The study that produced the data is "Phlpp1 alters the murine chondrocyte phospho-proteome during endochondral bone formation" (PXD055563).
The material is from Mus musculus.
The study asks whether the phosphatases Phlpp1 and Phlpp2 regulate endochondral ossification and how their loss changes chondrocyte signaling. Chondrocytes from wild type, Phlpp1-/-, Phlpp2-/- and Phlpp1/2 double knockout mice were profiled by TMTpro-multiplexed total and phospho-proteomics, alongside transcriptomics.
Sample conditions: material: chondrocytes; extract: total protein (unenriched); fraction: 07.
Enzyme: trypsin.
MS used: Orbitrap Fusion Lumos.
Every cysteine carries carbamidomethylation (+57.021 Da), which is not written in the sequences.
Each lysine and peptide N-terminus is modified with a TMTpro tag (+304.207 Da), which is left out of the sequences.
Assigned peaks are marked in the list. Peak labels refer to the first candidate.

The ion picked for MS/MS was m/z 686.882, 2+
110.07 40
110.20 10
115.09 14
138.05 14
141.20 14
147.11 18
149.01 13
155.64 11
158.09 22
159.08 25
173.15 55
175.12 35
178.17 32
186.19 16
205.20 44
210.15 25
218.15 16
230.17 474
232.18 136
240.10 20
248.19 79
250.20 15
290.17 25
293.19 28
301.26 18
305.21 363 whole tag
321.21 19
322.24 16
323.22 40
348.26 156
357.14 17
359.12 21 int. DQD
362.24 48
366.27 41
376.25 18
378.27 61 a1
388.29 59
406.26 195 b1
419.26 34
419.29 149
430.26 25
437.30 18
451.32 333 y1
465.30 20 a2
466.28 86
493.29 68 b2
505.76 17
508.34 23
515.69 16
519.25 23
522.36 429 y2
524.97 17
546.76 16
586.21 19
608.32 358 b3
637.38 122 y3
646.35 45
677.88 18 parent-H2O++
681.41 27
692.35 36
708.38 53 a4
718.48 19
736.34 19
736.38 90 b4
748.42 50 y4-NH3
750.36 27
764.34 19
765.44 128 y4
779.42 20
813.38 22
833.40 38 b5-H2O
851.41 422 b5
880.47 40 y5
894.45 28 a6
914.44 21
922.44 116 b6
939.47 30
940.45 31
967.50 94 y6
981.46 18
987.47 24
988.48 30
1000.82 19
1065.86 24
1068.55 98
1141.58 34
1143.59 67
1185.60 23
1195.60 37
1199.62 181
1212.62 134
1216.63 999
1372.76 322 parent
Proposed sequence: TSDQDAK
Confidence: firm
Chemical formula: C45[13C]14H99N11[15N]4O21
Monoisotopic mass: 1371.7491 Da
Backbone bonds with an ion: 6 of 6
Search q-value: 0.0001
Residues the ladder does not order: none